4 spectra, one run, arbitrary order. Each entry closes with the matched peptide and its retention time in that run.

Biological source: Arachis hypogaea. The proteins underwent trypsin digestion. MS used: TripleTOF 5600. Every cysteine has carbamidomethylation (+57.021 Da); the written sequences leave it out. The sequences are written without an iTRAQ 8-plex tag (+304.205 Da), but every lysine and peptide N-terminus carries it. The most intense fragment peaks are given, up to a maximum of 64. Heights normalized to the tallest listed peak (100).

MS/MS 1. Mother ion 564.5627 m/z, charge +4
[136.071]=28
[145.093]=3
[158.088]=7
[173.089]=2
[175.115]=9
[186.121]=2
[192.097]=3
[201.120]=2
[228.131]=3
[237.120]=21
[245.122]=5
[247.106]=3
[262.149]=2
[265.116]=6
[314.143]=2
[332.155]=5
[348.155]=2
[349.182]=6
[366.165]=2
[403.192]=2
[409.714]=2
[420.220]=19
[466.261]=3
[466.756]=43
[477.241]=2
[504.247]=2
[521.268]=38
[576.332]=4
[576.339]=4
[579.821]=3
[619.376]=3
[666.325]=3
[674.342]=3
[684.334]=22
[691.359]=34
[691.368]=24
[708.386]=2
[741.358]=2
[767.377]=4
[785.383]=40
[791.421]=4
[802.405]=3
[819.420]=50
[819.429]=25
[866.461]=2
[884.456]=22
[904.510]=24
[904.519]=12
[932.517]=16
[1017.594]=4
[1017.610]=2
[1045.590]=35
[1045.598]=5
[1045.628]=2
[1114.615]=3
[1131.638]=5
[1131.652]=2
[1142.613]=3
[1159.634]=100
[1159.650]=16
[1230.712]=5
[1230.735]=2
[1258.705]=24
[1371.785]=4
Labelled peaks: 1159.634: b7, 466.756: b5 2+, 785.383: y7, 521.268: y5, 819.429: b4, 1258.705: b8, 691.368: b3, 884.456: y8, 684.334: y6, 420.220: y4, 932.517: b5, 904.519: a5, 349.182: y3, 265.116: internal TY, 245.122: y2-NH3, 1045.598: b6, 332.155: y3-NH3, 1230.712: a8, 1131.638: a7, 1017.594: a6, 1371.785: b9, 576.339: b2, 767.377: y7-H2O, 674.342: b3-NH3, 247.106: internal TY-H2O, 1142.613: b7-NH3, 802.405: b4-NH3, 666.325: y6-H2O, 348.155: internal TYT-H2O, 262.149: y2, 403.192: y4-NH3, 366.165: internal TYT, 504.247: y5-NH3
Likeliest peptide: RDDQILNVLVTYTASSR (confidence 0.99)
tR = 42.0 min

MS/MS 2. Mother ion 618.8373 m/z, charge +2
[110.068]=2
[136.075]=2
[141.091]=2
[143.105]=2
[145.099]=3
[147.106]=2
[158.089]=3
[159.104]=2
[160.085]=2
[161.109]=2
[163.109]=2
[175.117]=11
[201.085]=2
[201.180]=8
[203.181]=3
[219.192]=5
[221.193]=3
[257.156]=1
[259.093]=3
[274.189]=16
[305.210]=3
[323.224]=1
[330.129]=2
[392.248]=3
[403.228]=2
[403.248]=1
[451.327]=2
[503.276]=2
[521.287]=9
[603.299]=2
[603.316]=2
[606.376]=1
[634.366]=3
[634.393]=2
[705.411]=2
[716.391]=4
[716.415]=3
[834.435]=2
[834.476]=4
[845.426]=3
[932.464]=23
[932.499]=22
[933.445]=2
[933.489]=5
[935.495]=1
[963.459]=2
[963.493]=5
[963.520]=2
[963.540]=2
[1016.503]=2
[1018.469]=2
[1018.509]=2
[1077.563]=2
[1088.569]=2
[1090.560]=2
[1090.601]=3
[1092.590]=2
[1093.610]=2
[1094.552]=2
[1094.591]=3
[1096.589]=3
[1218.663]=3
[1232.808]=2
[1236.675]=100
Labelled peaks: 1236.675: p, 274.189: y2, 175.117: y1, 521.287: b2, 963.493: b6, 716.391: y6, 634.366: b3, 392.248: b1, 305.210: whole tag, 845.426: y7, 158.089: y1-NH3, 403.228: y3, 834.435: b5, 603.316: y5, 330.129: internal AEE, 705.411: b4, 503.276: b2-H2O, 606.376: a3, 257.156: y2-NH3, 935.495: a6
Likeliest peptide: SEIAEEVR (confidence 0.99)
tR = 10.3 min

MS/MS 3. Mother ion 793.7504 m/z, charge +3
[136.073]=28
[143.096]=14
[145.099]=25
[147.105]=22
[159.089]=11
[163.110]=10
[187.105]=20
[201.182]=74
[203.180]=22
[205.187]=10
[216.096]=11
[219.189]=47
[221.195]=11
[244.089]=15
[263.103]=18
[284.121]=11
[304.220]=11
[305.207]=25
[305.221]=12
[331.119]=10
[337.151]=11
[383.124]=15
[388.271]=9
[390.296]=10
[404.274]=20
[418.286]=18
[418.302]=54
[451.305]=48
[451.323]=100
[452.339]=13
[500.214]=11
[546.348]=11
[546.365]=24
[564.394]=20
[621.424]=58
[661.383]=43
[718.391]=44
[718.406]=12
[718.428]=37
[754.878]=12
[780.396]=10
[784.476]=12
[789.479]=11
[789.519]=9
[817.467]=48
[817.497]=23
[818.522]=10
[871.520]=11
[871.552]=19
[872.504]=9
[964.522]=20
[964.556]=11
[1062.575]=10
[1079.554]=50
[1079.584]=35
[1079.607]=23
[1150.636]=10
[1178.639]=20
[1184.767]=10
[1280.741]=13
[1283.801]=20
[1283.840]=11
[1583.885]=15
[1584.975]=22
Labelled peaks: 451.323: y1, 621.424: y3, 418.302: b1, 1079.554: b7, 817.467: b5, 661.383: b3, 136.073: immonium Y, 564.394: y2, 1178.639: b8, 718.406: b4, 784.476: y4, 871.520: y5, 546.348: b2, 789.479: a5, 964.556: b6, 1150.636: a8, 390.296: a1
Likeliest peptide: IQDGVFDVSNESYGIK (confidence 0.99)
tR = 34.0 min

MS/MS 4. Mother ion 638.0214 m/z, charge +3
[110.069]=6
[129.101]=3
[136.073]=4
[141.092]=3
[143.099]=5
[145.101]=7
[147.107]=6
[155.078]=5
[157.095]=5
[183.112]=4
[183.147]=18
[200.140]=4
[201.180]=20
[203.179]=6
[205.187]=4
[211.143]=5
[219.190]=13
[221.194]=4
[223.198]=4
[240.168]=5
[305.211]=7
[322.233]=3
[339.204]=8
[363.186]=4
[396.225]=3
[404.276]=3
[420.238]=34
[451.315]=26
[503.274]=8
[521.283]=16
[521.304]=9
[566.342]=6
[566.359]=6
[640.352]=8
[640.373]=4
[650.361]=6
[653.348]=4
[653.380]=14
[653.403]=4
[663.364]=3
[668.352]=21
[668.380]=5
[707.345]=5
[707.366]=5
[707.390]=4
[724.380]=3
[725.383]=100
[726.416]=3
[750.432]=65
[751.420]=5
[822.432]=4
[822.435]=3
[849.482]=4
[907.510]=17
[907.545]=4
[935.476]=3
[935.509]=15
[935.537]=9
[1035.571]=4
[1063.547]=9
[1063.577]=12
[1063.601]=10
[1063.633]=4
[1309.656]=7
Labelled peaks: 725.383: b4, 750.432: y4, 420.238: b1, 451.315: y1, 668.352: b3, 183.147: internal PI-CO, 907.510: a6, 521.283: b2, 935.509: b6, 653.380: y3, 1063.577: b7, 503.274: b2-H2O, 339.204: internal PIQ, 640.352: a3, 305.211: whole tag, 566.342: y2, 211.143: internal PI, 707.366: b4-H2O, 1035.571: a7, 849.482: y5, 822.432: b5, 396.225: internal GPIQ
Likeliest peptide: DTFGPIQVPSDK (confidence 0.99)
tR = 24.2 min